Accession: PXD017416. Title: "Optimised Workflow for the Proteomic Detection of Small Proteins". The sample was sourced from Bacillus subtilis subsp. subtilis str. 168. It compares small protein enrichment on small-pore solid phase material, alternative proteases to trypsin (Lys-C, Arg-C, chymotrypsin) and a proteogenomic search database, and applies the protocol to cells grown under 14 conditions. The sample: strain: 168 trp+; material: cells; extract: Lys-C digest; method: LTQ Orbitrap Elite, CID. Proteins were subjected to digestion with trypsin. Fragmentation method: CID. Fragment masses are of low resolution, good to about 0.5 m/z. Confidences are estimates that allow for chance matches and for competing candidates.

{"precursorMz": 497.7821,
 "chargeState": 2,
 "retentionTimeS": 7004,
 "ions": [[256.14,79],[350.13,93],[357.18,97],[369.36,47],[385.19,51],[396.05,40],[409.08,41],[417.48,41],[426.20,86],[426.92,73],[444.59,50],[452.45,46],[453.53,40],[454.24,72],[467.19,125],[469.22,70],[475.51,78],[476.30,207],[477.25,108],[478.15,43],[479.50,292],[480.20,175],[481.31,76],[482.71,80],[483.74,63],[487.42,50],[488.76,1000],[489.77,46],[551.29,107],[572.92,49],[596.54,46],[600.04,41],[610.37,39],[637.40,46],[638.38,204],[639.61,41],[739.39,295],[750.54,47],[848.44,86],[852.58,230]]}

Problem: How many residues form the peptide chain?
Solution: The peptide is 9 residues long.

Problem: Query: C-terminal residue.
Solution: Residue: lysine (K).

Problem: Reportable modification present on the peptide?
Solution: Yep: carbamylation on the N-terminus.

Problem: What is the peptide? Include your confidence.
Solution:
1. [Carbamyl]-VLTSFTGVK, probability 90%

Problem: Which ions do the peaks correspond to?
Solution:
y5 551.29
y6 638.38
y7 739.39
y8 852.58
y8++ 426.92
b2 256.14
b3 357.18
b8 848.44
b4-H2O 426.20
precursor-H2O++ 488.76

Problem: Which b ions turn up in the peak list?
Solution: b2, b3 and b8.

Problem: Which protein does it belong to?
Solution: UDP-N-acetylmuramoylalanine--D-glutamate ligase (murD, Q03522), residues 305 to 313.

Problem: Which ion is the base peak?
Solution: m/z 488.76, ion precursor-H2O++, the whole peptide after loss of water.

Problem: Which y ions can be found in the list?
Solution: y5, y6, y7 and y8.